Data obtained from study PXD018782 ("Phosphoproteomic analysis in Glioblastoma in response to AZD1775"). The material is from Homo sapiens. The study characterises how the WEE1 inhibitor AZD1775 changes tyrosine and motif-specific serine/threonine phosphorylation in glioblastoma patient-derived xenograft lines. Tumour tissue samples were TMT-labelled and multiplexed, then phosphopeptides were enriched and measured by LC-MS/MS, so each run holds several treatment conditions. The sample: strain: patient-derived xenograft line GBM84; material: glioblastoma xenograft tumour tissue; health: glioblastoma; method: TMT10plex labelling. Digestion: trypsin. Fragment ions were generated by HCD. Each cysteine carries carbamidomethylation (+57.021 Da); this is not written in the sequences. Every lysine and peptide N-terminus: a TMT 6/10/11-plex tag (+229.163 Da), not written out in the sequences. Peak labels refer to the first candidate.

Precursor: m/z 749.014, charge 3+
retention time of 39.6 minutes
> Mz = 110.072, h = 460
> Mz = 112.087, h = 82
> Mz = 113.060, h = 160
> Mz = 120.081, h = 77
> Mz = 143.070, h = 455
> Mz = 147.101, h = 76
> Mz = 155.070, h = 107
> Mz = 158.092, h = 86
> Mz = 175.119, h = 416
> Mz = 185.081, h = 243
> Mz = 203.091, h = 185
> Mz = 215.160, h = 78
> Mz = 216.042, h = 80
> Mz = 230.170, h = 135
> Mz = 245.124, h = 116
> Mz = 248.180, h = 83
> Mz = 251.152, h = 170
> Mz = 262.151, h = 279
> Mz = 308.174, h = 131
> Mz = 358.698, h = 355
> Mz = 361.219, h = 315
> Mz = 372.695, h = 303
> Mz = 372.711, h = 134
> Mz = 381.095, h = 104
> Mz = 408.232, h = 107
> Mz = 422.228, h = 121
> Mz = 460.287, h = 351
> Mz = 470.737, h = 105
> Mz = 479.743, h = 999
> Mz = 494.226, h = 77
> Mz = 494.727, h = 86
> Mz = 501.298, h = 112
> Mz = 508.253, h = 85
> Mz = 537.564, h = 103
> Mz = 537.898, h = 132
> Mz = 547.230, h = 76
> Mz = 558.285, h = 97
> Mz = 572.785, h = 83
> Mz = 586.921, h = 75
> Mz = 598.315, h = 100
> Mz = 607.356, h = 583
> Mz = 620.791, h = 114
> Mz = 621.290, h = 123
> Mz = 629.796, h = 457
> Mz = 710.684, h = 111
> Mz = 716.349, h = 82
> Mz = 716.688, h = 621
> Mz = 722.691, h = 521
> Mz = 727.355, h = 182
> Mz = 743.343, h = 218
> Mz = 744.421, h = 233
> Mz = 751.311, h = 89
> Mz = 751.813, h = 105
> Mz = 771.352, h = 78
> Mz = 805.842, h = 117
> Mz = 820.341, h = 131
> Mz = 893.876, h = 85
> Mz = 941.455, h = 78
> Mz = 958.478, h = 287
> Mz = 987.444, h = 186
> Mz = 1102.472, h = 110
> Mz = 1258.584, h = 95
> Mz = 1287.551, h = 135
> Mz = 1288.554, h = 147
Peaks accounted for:
m/z 110.072: Imm-H
m/z 112.087: Imm-R-NH3
m/z 120.081: Imm-F
m/z 158.092: y1-NH3
m/z 175.119: y1
m/z 216.042: Imm-Y(ph)
m/z 230.170: cleaved tag
m/z 245.124: y2-NH3
m/z 251.152: b2++
m/z 262.151: y2
m/z 308.174: b3++
m/z 361.219: y3
m/z 372.695: b4++
m/z 372.711: y6++
m/z 381.095: int(Y(+79.97)H)
m/z 422.228: b5++
m/z 460.287: y4
m/z 470.737: b6-H2O++
m/z 479.743: b6++
m/z 494.226: y7++
m/z 494.727: y7++ M+1
m/z 501.298: b2
m/z 508.253: b7++
m/z 598.315: b3-NH3
m/z 607.356: y5
m/z 620.791: b9-H2O++
m/z 621.290: b9-H2O++ M+1
m/z 629.796: b9++
m/z 716.349: precursor-H3PO4+++
m/z 727.355: b4-NH3
m/z 743.343: precursor-NH3+++
m/z 744.421: y6
m/z 751.311: b10++
m/z 751.813: b10++ M+1
m/z 941.455: b6-NH3
m/z 958.478: b6
m/z 987.444: y7
m/z 1102.472: y8
m/z 1258.584: b9
m/z 1287.551: y10
m/z 1288.554: y10 M+1
Ranked matches:
- RDNEVDGQDY(+79.97)HFVVSR, probability 0.99
Modifications: phosphorylation on Y10
Chemical formula: C90[13C]4H143N27[15N]O34P
Cleavages seen: 14 of 15
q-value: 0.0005
From protein: Disks large homolog 3 (DLG3, Q92796)
Protein positions: 664-679
Neutral mass: 2244.020 Da